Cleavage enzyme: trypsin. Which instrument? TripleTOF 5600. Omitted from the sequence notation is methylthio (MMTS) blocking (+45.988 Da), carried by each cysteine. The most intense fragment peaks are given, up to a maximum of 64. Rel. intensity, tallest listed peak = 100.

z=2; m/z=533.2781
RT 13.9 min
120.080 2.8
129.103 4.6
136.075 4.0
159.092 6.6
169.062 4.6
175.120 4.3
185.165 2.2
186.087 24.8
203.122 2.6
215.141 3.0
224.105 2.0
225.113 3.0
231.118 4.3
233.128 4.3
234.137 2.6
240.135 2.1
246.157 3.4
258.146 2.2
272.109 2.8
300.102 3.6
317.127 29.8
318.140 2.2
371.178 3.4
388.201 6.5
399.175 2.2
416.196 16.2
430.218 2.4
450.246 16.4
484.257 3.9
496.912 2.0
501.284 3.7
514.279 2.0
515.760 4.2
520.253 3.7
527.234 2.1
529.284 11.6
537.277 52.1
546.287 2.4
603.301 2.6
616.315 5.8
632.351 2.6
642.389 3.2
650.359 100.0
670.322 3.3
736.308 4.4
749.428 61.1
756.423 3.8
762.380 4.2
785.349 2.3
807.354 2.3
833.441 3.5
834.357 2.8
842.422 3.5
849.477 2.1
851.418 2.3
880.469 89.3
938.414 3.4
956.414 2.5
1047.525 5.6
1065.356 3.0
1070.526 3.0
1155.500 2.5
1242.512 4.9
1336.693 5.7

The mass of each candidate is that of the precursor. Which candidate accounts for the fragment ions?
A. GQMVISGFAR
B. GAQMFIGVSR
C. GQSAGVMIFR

Option A.

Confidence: 99%
Annotation:
ion	m/z
y6	650.359
y8	880.469
y7	749.428
y5	537.277
b3	317.127
b2	186.087
y4	450.246
b4	416.196
b5	529.284
a4	388.201
b6	616.315
b2-NH3	169.062
int. MV	231.118
y1	175.120
y5-NH3	520.253
a5	501.284
b3-NH3	300.102
y2	246.157
immonium F	120.080
int. MV-CO	203.122
y6-H2O	632.351
b4-NH3	399.175
int. ISG	258.146
int. ISG-H2O	240.135